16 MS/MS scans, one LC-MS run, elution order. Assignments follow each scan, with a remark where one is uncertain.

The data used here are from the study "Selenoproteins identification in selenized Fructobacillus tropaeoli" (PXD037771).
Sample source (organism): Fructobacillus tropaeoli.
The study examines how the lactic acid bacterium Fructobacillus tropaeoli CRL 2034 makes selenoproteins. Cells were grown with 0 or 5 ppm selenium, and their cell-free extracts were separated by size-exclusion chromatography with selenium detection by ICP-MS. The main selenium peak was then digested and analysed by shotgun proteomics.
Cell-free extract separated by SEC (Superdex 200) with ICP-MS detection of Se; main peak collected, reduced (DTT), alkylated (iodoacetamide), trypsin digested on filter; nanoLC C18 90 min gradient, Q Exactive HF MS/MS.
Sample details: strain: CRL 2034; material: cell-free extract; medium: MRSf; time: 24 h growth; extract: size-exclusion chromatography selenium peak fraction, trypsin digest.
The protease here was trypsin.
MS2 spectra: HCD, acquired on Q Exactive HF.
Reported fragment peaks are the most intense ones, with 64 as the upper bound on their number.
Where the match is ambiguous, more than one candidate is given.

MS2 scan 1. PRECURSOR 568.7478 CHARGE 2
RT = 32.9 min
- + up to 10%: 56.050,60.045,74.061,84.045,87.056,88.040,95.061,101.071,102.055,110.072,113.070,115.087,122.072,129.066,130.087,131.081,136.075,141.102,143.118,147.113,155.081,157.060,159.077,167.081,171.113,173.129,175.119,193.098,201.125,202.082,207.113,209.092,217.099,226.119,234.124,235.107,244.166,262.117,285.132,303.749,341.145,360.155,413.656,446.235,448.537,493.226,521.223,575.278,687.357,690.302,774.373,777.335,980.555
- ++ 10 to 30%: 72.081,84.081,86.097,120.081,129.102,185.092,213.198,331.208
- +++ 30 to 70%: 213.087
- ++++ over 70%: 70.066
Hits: {"PDFSDEDGVR": "secure, 99%"}
Theoretical neutral mass: 1135.4782 Da; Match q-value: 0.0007
Fragment ions:
ion	m/z
imm(S)	60.05
imm(P)	70.07
imm(V)	72.08
imm(E-H2O)	84.05
imm(D)	88.04
imm(E)	102.06
imm(F)	120.08
y1	175.12
a2	185.09
int FS-CO	207.11
b2	213.09
int FS-H2O	217.10
int FS	235.11
y3	331.21
b3	360.16
y4	446.24
y5	575.28
y6	690.30
y7	777.34

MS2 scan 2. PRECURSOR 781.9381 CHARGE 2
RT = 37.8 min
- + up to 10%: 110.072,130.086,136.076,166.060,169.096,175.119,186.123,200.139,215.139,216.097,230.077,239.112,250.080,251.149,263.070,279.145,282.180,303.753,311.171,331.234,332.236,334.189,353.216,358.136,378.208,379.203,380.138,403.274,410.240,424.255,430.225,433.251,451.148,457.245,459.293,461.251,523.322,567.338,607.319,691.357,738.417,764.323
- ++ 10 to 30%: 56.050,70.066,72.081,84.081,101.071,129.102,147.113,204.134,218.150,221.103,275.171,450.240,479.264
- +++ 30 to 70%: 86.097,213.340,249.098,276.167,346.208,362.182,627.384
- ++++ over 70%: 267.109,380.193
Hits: {"EHLVQTVQPAIAAGK selected as M+1": "secure, 99%"}
Theoretical neutral mass: 1560.8624 Da; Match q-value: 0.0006
Fragment ions:
ion	m/z
imm(P)	70.07
imm(V)	72.08
imm(K-NH3)	84.08
imm(L/I)	86.10
imm(Q)	101.07
imm(H)	110.07
y1-H2O	129.10
y1-NH3	130.09
y1	147.11
int PA	169.10
y2-H2O	186.12
y2	204.13
a2	239.11
b2-H2O	249.10
int HL	251.15
b2	267.11
y3	275.17
int PAI	282.18
y4	346.21
int PAIA	353.22
b3-H2O	362.18
b3	380.19
int QPAI	410.24
int PAIAA	424.26
y5	459.29
b4-H2O	461.25
b4	479.26
b5	607.32
y7	627.38
y8-NH3	738.42

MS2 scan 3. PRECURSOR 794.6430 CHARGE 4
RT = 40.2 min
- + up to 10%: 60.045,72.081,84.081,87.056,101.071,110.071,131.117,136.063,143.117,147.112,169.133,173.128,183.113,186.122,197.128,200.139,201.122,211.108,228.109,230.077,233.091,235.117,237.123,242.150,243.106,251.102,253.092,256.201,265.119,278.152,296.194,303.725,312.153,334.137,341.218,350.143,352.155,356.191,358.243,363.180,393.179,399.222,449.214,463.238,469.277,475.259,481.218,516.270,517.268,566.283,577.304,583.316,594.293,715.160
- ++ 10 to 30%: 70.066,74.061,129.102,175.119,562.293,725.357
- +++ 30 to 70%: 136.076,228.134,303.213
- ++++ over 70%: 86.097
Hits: {"LNLQNPHDVKPVN[+0.9840]GGDTNATYSLYSGDKR selected as M+1": "favoured, 70%", "LNLQNPHDVKPVNGGDTN[+0.9840]ATYSLYSGDKR selected as M+1": "outside chance, 15%"}
Fragment ions for the leading candidate:
ion	m/z
imm(S)	60.05
imm(P)	70.07
imm(V)	72.08
imm(T)	74.06
imm(K-NH3)	84.08
imm(L/I)	86.10
imm(N)	87.06
imm(Q)	101.07
imm(H)	110.07
imm(Y)	136.08
int PV-CO	169.13
int SL-CO	173.13
y1	175.12
int SL-H2O	183.11
int PV	197.13
a2	200.14
int SL	201.12
b2-NH3	211.11
b2	228.13
int N[+0.9840]GG	230.08
int YS-H2O	233.09
int PH	235.12
int TY-CO	237.12
int LQ	242.15
int QN	243.11
int YS	251.10
int HD	253.09
int TY	265.12
y2	303.21
int PVN[+0.9840]	312.15
b3	341.22
int PHD	350.14
int NLQ	356.19
y6++	363.18
int PHDV	449.21
y8++	463.24
b4	469.28
y4	475.26
b9++	516.27
y5	562.29
b5	583.32
y6	725.36

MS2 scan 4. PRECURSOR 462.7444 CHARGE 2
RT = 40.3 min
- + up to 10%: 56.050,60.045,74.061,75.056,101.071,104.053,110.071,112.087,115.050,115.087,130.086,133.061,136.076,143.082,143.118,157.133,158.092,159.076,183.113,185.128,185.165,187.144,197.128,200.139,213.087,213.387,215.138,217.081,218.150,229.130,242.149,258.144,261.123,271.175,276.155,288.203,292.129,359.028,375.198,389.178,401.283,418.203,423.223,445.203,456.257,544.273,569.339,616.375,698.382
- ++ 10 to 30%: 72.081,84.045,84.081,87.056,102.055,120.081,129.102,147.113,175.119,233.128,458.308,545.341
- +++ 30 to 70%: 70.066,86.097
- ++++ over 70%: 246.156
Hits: {"PYQIFEK": "uncertain, 45%"}
Fragment ions:
ion	m/z
imm(P)	70.07
imm(E-H2O)	84.05
imm(K-NH3)	84.08
imm(L/I)	86.10
imm(Q)	101.07
imm(E)	102.06
imm(F)	120.08
y1-H2O	129.10
y1-NH3	130.09
imm(Y)	136.08
y1	147.11
a2	233.13
y2-H2O	258.14
b2	261.12
y2	276.16
b3	389.18
y3	423.22

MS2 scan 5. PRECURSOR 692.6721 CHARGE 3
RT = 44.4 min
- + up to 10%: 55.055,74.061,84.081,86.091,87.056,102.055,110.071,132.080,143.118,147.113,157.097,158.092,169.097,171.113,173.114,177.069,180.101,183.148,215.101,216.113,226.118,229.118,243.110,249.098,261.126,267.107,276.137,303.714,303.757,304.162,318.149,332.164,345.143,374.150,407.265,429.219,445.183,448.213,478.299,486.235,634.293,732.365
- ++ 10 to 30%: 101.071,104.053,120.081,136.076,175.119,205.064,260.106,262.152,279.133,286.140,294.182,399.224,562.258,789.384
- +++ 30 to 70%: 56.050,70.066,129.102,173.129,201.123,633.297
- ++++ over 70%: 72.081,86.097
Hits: {"TVMQNAGPALM[+15.9949]GVGVANGESR selected as M+1": "probable, 85%"}
Theoretical neutral mass: 2073.9936 Da; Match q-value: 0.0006
Fragment ions:
ion	m/z
imm(P)	70.07
imm(V)	72.08
a1	74.06
imm(L/I)	86.10
imm(N)	87.06
imm(Q)	101.07
imm(E)	102.06
imm(M)	104.05
int GV-CO	129.10
int VA-CO	143.12
int GV	157.10
y1-NH3	158.09
int PA	169.10
int VA	171.11
a2	173.13
y1	175.12
int M[+15.9949]G-CO	177.07
b2	201.12
int M[+15.9949]G	205.06
int AGP	226.12
int QN	243.11
int MQ	260.11
int LM[+15.9949]	261.13
y2	262.15
int LM[+15.9949]G	318.15
b3	332.16
int MQN	374.15
int PALM[+15.9949]	429.22
y4	448.21
int PALM[+15.9949]G	486.24
y5	562.26
y6	633.30
y7	732.37
y8	789.38

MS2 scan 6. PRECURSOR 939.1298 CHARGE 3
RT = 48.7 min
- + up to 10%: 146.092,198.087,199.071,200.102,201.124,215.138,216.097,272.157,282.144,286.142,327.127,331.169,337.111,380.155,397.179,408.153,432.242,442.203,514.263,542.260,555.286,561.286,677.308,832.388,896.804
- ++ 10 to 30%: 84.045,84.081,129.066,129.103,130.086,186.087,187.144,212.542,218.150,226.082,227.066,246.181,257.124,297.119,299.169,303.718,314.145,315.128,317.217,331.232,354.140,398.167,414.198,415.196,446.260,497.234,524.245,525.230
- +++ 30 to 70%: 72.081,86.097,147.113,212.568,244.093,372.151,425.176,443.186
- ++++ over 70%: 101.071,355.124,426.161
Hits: {"AGQANIDGATDANGVATALQNGEAAVDAVK selected as M+3": "outside chance, 35%", "AGQANIDGATDANGVATALQN[+0.9840]GEAAVDAVK selected as M+2": "outside chance, 20%", "AGQANIDGATDAN[+0.9840]GVATALQNGEAAVDAVK selected as M+2": "outside chance, 20%"}
Fragment ions for the leading candidate:
ion	m/z
imm(V)	72.08
imm(E-H2O)	84.05
imm(K-NH3)	84.08
imm(L/I)	86.10
a2	101.07
b2	129.07
y1-H2O	129.10
y1-NH3	130.09
y1	147.11
int DGA	244.09
y2	246.18
b3	257.12
int VAT	272.16
int ANI	299.17
int QAN	314.15
y3	317.22
int NGEA	372.15
int ANID	414.20
b5-NH3	425.18
y4	432.24
b5	442.20
b6	555.29

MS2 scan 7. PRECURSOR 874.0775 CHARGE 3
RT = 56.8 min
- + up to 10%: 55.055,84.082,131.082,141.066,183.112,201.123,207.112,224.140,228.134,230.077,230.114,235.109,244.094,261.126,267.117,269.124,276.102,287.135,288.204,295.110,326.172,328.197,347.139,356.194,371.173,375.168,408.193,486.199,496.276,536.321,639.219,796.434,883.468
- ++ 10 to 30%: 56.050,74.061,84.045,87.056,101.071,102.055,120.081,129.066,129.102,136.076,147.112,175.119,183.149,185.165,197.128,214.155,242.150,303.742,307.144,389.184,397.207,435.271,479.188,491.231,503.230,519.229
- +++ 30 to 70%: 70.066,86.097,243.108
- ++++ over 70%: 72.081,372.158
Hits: {"GANLM[+15.9949]QAYDNEVGAGTQSPYTFLR selected as M+1": "probable, 90%"}
Theoretical neutral mass: 2618.2071 Da; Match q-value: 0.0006
Fragment ions:
ion	m/z
imm(P)	70.07
imm(V)	72.08
imm(T)	74.06
imm(E-H2O)	84.05
imm(L/I)	86.10
imm(N)	87.06
a2	101.07
imm(E)	102.06
imm(F)	120.08
b2	129.07
imm(Y)	136.08
y1	175.12
int VGA	228.13
int AGT	230.11
b3	243.11
int GTQ-H2O	269.12
int GTQ	287.14
y2	288.20
a4	328.20
int M[+15.9949]QA	347.14
b4	356.19
int NLM[+15.9949]	375.17
int LM[+15.9949]Q	389.18
y3	435.27
b5-NH3	486.20
b5	503.23
y4	536.32
y6	796.43
y7	883.47

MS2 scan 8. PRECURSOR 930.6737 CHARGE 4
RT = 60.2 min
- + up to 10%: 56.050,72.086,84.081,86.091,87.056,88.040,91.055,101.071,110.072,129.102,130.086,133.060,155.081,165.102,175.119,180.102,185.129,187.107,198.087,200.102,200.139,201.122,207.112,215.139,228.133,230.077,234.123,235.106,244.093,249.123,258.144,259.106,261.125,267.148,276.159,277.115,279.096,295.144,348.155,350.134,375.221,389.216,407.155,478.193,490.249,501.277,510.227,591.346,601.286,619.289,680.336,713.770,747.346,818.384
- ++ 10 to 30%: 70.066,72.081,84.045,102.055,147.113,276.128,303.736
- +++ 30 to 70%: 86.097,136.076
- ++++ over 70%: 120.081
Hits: {"VSPRPDIDPDLDDVHDDVFFEAYDQAQEDVEK selected as M+1": "probable, 90%"}
Theoretical neutral mass: 3717.6595 Da; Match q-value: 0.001
Fragment ions:
ion	m/z
imm(P)	70.07
imm(V)	72.08
imm(E-H2O)	84.05
imm(K-NH3)	84.08
imm(L/I)	86.10
imm(D)	88.04
imm(Q)	101.07
imm(E)	102.06
imm(H)	110.07
imm(F)	120.08
y1-H2O	129.10
y1-NH3	130.09
imm(Y)	136.08
y1	147.11
b2	187.11
int QA	200.10
int AY-CO	207.11
int AY	235.11
int DQ	244.09
int FE-CO	249.12
y2-H2O	258.14
int FE-H2O	259.11
int FF-CO	267.15
y2	276.16
int FE	277.12
int YD	279.10
int FF	295.14
int FEA	348.16
int AYD	350.13
y3	375.22
int YDQ	407.16
int AYDQ	478.19
y4	490.25
y5-H2O	601.29
y5	619.29
y6	747.35
y7	818.38

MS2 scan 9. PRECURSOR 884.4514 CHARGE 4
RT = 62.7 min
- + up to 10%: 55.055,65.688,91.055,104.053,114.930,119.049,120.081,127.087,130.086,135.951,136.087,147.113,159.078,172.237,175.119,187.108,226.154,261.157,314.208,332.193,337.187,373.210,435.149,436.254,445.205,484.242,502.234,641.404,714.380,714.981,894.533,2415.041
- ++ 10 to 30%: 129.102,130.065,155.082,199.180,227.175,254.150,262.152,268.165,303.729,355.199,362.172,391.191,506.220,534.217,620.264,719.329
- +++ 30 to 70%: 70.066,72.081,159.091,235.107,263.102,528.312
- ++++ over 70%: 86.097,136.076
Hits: {"LLSPSPVHYGDAPNENTNVIDWGYPGVLPVANK selected as M+1": "probable, 85%"}
Theoretical neutral mass: 3532.7627 Da; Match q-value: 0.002
Fragment ions:
ion	m/z
imm(P)	70.07
imm(V)	72.08
imm(L/I)	86.10
int PG-CO	127.09
y1-H2O	129.10
y1-NH3	130.09
imm(Y)	136.08
y1	147.11
int PG	155.08
imm(W)	159.09
a2	199.18
b2	227.18
int PGV	254.15
y2	261.16
int PVA	268.17
b3	314.21
y3	332.19
y5	528.31
y6	641.40
y9	894.53

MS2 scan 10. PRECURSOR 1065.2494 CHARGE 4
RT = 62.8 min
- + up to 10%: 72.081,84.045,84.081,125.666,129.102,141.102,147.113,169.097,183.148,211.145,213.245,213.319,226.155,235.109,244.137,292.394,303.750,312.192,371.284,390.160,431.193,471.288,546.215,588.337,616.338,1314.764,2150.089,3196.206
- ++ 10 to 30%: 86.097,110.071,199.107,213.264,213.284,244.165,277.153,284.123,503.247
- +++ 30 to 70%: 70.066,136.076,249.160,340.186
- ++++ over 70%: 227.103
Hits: {"YLPELPADFDAADYDYLHITTNN[+0.9840]TIEGSTYHQDNLPK selected as M+2": "outside chance, 20%", "YLPELPADFDAADYDYLHITTN[+0.9840]NTIEGSTYHQDNLPK selected as M+2": "outside chance, 20%", "YLPELPADFDAADYDYLHITTNNTIEGSTYHQDNLPK selected as M+3": "outside chance, 15%", "YLPELPADFDAADYDYLHITTNNTIEGSTYHQ[+0.9840]DNLPK selected as M+2": "outside chance, 5%"}
Fragment ions for the leading candidate:
ion	m/z
imm(P)	70.07
imm(E-H2O)	84.05
imm(K-NH3)	84.08
imm(L/I)	86.10
imm(H)	110.07
y1-H2O	129.10
imm(Y)	136.08
int PA-CO	141.10
y1	147.11
int PA	169.10
int LP-CO	183.15
int PE-CO	199.11
int LP	211.15
y2-H2O	226.16
int PE	227.10
y2	244.17
a2	249.16
b2	277.15
int PAD	284.12
int LPE	340.19
int PADF	431.19
y4	471.29
b4	503.25
int PADFD	546.22
a5	588.34
b5	616.34

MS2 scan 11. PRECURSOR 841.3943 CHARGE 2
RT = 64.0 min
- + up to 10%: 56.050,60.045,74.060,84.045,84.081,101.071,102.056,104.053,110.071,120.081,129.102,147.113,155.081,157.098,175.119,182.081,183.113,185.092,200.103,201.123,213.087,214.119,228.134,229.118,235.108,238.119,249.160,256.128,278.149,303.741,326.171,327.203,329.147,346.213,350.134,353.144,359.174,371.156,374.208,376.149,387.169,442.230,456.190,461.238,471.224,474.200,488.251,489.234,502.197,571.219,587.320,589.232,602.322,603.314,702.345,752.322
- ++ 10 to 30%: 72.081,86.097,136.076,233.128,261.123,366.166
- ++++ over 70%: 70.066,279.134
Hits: {"LDPYINVDPGTMSPY": "secure, 99%"}
Theoretical neutral mass: 1680.7705 Da; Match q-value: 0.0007; Cleavage: one end was not made by the enzyme
Fragment ions:
ion	m/z
imm(S)	60.05
imm(P)	70.07
imm(V)	72.08
imm(T)	74.06
imm(L/I)	86.10
imm(M)	104.05
imm(Y)	136.08
int PG	155.08
int SP-CO	157.10
y1	182.08
int SP	185.09
a2	201.12
int DP	213.09
int NV	214.12
int IN	228.13
b2	229.12
int PGT-H2O	238.12
int PGT	256.13
y2-H2O	261.12
y2	279.13
b3	326.17
int INV	327.20
int NVD	329.15
y3	366.17
int DPGT	371.16
int PYI	374.21
int DPY	376.15
int PGTM	387.17
int INVD	442.23
a4	461.24
b4-H2O	471.22
int PGTMS	474.20
int PYIN	488.25
b4	489.23
int PYINV	587.32
b5	602.32
int PYINVD	702.35
y7	752.32

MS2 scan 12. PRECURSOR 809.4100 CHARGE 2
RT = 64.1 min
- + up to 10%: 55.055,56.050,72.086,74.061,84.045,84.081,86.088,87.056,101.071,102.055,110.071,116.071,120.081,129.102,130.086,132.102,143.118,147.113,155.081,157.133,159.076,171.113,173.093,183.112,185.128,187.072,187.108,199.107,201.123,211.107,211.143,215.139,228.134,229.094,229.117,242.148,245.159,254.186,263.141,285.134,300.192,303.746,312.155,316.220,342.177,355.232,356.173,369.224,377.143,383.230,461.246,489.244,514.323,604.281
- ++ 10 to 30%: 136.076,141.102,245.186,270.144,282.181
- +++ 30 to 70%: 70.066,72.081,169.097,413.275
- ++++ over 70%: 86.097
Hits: {"LNNFDNGTEVTPALL": "secure, 99%"}
Theoretical neutral mass: 1616.8046 Da; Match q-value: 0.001; Cleavage: one end was not made by the enzyme
Fragment ions:
ion	m/z
imm(P)	70.07
imm(V)	72.08
imm(T)	74.06
imm(E-H2O)	84.05
imm(L/I)	86.10
imm(N)	87.06
imm(E)	102.06
imm(F)	120.08
y1	132.10
int PA-CO	141.10
int AL-CO	157.13
int GT	159.08
int PA	169.10
int TP-CO	171.11
int VT-H2O	183.11
int AL	185.13
int TP	199.11
int VT	201.12
b2-NH3	211.11
b2	228.13
int NN	229.09
int EV	229.12
y2	245.19
int TPA	270.14
int PAL	282.18
y3	316.22
b3	342.18
int NFD	377.14
int TPAL	383.23
y4	413.28
b4	489.24
y5	514.32

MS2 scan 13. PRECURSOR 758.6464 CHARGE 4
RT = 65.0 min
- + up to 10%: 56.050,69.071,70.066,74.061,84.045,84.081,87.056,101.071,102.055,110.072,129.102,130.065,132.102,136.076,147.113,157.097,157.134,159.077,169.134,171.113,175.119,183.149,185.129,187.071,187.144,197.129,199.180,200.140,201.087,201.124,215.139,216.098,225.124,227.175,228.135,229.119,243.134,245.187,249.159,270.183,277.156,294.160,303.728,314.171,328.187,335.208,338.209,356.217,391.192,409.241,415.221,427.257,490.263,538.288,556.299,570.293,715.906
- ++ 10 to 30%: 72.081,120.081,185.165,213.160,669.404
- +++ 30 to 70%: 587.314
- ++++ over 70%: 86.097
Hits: {"ELLAESDLVIPNEHEAELLTNIPVTDR selected as M+1": "probable, 85%"}
Theoretical neutral mass: 3029.5557 Da; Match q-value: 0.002
Fragment ions:
ion	m/z
imm(P)	70.07
imm(V)	72.08
imm(T)	74.06
imm(E-H2O)	84.05
imm(L/I)	86.10
imm(N)	87.06
a1	102.06
imm(H)	110.07
int LA-CO	157.13
int PV-CO	169.13
y1	175.12
int LA	185.13
int LV-CO	185.17
int PV	197.13
int LL-CO	199.18
int NI-CO	200.14
int AE	201.09
int VT	201.12
int LV	213.16
a2	215.14
int TN	216.10
b2-H2O	225.12
int LL	227.18
int NI	228.14
int DL	229.12
b2	243.13
y5++	294.16
int LAE	314.17
int DLV	328.19
b3-H2O	338.21
b3	356.22
y3	391.19
b4-H2O	409.24
int SDLV	415.22
b4	427.26
y4	490.26
b5-H2O	538.29
b5	556.30
y5-NH3	570.29
y5	587.31

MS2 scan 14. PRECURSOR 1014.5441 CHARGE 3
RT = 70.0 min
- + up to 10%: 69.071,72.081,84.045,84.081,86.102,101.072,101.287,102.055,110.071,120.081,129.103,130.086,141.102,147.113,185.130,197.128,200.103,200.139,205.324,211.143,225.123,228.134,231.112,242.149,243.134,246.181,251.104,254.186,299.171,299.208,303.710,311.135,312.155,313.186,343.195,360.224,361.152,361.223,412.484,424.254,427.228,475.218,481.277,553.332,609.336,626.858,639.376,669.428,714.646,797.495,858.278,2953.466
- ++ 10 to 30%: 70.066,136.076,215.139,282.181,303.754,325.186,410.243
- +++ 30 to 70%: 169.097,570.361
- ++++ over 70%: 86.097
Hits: {"ELSYAGFAVFHDEAIIPAIQAQVPINVK selected as M+1": "probable, 90%"}
Theoretical neutral mass: 3039.6070 Da; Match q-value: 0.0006
Fragment ions:
ion	m/z
imm(P)	70.07
imm(V)	72.08
imm(E-H2O)	84.05
imm(K-NH3)	84.08
imm(L/I)	86.10
imm(Q)	101.07
a1	102.06
imm(H)	110.07
imm(F)	120.08
y1-H2O	129.10
y1-NH3	130.09
imm(Y)	136.08
int PA-CO	141.10
y1	147.11
int PA	169.10
int AI	185.13
int VP	197.13
int QA	200.10
int QV-CO	200.14
int IP	211.14
a2	215.14
b2-H2O	225.12
int QV	228.13
int IQ	242.15
b2	243.13
y2	246.18
int SY	251.10
int IPA	282.18
int AQV	299.17
b3-H2O	312.16
int AIQ	313.19
int QVP	325.19
y3-NH3	343.20
y3	360.22
int PAIQ	410.24
int VPIN	424.25
int QAQV	427.23
b4-H2O	475.22
int PAIQA	481.28
y5-NH3	553.33
y5	570.36
int PAIQAQ	609.34
y12++	639.38
y6	669.43
y7	797.50

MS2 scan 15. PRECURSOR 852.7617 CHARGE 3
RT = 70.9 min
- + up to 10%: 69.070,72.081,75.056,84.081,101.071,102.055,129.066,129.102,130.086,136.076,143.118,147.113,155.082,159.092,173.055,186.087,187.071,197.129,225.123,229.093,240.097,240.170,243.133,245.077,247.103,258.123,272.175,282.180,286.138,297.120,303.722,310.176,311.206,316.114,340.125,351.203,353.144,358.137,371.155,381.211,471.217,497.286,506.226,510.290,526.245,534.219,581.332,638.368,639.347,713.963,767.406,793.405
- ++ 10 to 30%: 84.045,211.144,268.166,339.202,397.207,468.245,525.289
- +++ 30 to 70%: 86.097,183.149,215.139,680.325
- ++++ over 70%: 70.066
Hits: {"EIPGLAWIGDGQPLADEIPDSAYK selected as M+1": "probable, 90%"}
Theoretical neutral mass: 2554.2591 Da; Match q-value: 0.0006
Fragment ions:
ion	m/z
imm(P)	70.07
imm(E-H2O)	84.05
imm(K-NH3)	84.08
imm(L/I)	86.10
imm(Q)	101.07
a1	102.06
y1-H2O	129.10
y1-NH3	130.09
imm(Y)	136.08
y1	147.11
int PG	155.08
imm(W)	159.09
int GD	173.06
int IP-CO	183.15
int GQ	186.09
int AD	187.07
int IP	211.14
a2	215.14
b2-H2O	225.12
b2	243.13
int DE	245.08
int AW	258.12
int IPG	268.17
int PLA	282.18
int IGD	286.14
y2	310.18
int ADE	316.11
int QPL	339.20
int GDGQ	358.14
int PDSA	371.16
y3	381.21
b4	397.21
y4	468.25
b5	510.29
int PDSAY	534.22
b6	581.33
int PGLAWI	638.37
y6	680.33
b7	767.41
y7	793.41

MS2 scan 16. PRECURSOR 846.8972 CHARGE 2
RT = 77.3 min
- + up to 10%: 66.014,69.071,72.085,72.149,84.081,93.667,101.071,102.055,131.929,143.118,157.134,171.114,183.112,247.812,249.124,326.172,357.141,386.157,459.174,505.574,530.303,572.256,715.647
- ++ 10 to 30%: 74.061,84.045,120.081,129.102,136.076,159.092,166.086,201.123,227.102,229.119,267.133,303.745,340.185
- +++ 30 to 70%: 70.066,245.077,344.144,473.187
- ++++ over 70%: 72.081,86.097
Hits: {"DLDEVPEIIEDGTTF": "favoured, 80%"}
Fragment ions:
ion	m/z
imm(P)	70.07
imm(V)	72.08
imm(T)	74.06
imm(E-H2O)	84.05
imm(L/I)	86.10
imm(E)	102.06
imm(F)	120.08
y1	166.09
a2	201.12
int PE	227.10
b2	229.12
int DE	245.08
y2-H2O	249.12
y2	267.13
int EVP	326.17
int PEI	340.19
b3	344.14
b4	473.19
b5	572.26